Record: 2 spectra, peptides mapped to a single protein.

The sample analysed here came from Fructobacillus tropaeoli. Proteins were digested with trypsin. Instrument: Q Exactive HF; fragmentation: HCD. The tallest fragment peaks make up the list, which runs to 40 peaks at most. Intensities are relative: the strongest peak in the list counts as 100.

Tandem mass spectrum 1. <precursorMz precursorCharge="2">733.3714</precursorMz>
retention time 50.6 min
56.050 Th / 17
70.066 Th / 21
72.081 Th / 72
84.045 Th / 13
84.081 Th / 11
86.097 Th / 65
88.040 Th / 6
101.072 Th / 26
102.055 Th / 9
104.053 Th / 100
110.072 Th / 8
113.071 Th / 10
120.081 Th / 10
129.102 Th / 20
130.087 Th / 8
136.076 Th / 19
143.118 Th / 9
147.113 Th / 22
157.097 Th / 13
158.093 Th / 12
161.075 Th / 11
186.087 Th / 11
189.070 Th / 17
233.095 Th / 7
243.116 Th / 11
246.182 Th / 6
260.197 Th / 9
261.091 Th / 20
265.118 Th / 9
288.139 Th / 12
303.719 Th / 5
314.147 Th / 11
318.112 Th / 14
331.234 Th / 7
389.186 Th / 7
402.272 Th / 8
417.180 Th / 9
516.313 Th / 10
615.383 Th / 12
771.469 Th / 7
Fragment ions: 147.11 -> y1 +K | 260.20 -> y2 +L | 331.23 -> y3 +A | 402.27 -> y4 +A | 516.31 -> y5 +N | 615.38 -> y6 +V | 771.47 -> y8 +GV | 157.10 -> b2 +VG | 288.14 -> b3 +M | 417.18 -> b4 +E | 130.09 -> y1-17 | 129.10 -> a2 | 389.19 -> a4 | 158.09 -> NA-28 internal | 161.08 -> GM-28 internal | 186.09 -> NA internal | 189.07 -> GM internal | 233.10 -> ME-28 internal | 261.09 -> ME internal | 318.11 -> GME internal | 72.08 -> immonium V | 84.05 -> immonium E-18 | 84.08 -> immonium K-17 | 86.10 -> immonium L/I | 88.04 -> immonium D | 102.06 -> immonium E | 104.05 -> immonium M | 136.08 -> immonium Y
Shortlist:
* VGMEYDGVVNAALK | 99%

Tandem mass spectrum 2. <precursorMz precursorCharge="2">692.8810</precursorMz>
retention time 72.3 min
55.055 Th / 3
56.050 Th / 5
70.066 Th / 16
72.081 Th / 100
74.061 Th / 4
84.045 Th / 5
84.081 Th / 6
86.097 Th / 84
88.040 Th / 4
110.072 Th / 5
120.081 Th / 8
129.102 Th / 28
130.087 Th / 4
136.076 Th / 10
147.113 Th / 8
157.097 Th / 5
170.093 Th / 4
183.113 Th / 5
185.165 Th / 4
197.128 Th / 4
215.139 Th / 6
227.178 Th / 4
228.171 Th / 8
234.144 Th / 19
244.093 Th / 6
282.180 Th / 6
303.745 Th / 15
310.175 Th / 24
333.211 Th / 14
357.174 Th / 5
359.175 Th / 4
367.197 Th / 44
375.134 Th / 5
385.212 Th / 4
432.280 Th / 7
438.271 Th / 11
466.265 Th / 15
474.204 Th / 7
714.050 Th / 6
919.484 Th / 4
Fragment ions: 147.11 -> y1 +K | 234.14 -> y2 +S | 333.21 -> y3 +V | 432.28 -> y4 +V | 919.48 -> y8 | 310.18 -> b3 +[Gln->pyro-Glu]-QVV | 367.20 -> b4 +G | 466.27 -> b5 +V | 129.10 -> y1-18 | 130.09 -> y1-17 | 84.05 -> a1 | 183.11 -> a2 | 282.18 -> a3 | 438.27 -> a5 | 157.10 -> VG internal | 244.09 -> DQ internal | 357.17 -> LDQ internal | 359.18 -> QMV internal | 375.13 -> DQM internal | 474.20 -> DQMV internal | 72.08 -> immonium V | 84.08 -> immonium K-17 | 86.10 -> immonium L/I | 88.04 -> immonium D
Shortlist:
* [Gln->pyro-Glu]-QVVGVLDQMVVSK | 99%

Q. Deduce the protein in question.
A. Ribonuclease R (rnr, A0ABN9YU02).

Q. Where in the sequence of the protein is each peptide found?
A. QVVGVLDQMVVSK (41-53), VGMEYDGVVNAALK (633-646).

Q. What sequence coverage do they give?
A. In residues: 27 of 831, or 3%.